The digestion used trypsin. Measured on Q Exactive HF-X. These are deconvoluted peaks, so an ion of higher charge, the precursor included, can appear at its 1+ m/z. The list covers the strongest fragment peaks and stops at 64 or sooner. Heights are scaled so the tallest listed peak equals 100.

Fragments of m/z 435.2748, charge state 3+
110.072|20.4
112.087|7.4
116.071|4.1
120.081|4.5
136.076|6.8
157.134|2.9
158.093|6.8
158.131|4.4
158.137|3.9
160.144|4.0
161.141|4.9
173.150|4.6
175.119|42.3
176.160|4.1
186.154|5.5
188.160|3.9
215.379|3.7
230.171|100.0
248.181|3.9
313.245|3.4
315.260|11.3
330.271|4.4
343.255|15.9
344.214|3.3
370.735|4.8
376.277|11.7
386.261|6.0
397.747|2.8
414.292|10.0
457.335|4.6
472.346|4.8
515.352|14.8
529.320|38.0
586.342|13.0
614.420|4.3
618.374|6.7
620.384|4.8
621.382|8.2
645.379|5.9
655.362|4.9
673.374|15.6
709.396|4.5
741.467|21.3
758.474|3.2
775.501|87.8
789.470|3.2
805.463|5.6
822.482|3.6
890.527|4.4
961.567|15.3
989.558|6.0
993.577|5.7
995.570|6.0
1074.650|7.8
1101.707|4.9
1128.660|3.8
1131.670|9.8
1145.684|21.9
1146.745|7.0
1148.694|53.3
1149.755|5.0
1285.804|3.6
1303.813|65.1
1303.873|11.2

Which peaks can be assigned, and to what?
ion	m/z
y1	175.119
y5	775.501
y6	890.527
y7	961.567
b1	343.255
b2	414.292
b3	529.320
b4	586.342
b5	673.374
y1-NH3	158.093
y2-NH3	515.352
y3-NH3	614.420
y5-NH3	758.474
b5-H2O	655.362
a1	315.260
a5	645.379
precursor	1303.813
R-NH3 immonium	112.087
tag ion	230.171

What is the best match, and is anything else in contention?
[+229.1629]-IADGSVK[+229.1629]R
Reliability: 0.99

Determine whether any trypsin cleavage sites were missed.
Uncut after K7; total 1.

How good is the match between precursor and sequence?
Theoretical m/z 435.2748; mass error 0.0 ppm.

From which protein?
Aldo-keto reductase family 1 member C1 (AKR1C1, Q04828), residues 69 to 76; it is shared, with other genes numbering 3.